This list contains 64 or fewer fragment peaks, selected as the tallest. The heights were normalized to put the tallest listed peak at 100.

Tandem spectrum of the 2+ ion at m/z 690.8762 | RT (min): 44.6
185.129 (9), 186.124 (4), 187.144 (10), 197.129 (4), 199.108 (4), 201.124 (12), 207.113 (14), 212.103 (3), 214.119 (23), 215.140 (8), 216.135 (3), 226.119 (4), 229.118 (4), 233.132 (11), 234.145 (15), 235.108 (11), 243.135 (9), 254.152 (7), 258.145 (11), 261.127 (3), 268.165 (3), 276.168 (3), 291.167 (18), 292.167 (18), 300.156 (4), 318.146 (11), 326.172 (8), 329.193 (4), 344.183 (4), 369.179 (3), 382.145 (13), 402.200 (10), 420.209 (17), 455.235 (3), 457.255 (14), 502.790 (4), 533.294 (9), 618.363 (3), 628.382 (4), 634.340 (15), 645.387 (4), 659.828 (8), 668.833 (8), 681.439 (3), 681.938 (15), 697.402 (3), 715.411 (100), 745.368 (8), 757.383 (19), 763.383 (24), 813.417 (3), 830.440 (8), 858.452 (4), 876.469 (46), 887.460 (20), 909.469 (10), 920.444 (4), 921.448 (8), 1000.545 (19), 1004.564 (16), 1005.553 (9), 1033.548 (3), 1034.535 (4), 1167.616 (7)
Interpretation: (carb)-GIYKLETIEGSK 90%
Modified residues: carbamylation on the N-terminus; Molecular formula: C61H101N15O21; Calculated mass: 1379.7296 Da; Precursor mass error: +5.9 ppm; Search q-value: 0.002; Observed mass: 1379.738 Da; Residues the ladder does not order: G1-I2, S11-K12
Ions assigned: {"234.15": "y2", "291.17": "y3", "420.21": "y4", "533.29": "y5", "634.34": "y6", "763.38": "y7", "876.47": "y8", "1004.56": "y9", "502.79": "y9^2+", "1167.62": "y10", "214.12": "b2", "618.36": "b5", "216.14": "y2-H2O", "402.20": "y4-H2O", "745.37": "y7-H2O", "858.45": "y8-H2O", "830.44": "b7-H2O", "186.12": "a2", "300.16": "internal IEG", "326.17": "internal LET-H2O", "344.18": "internal LET"}

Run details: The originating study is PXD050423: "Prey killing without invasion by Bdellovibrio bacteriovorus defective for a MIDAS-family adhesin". Proteomics of empty E. coli prey bdelloplasts left after predation by a Bdellovibrio bacteriovorus mutant lacking the MIDAS adhesin gene bd0875. The aim was to show that predator proteins secreted during failed invasion remain in the dead prey. A single enriched sample was analysed. Recorded for this sample: organism: Escherichia coli prey with Bdellovibrio bacteriovorus predator; strain: B. bacteriovorus HD100 Δbd0875 on E. coli S17-1; material: empty bdelloplasts enriched by Percoll gradient; genotype: predator deletion of bd0875 (MIDAS adhesin). Peptides were produced with trypsin as the protease. Instrument: Q Exactive (fragmentation by HCD).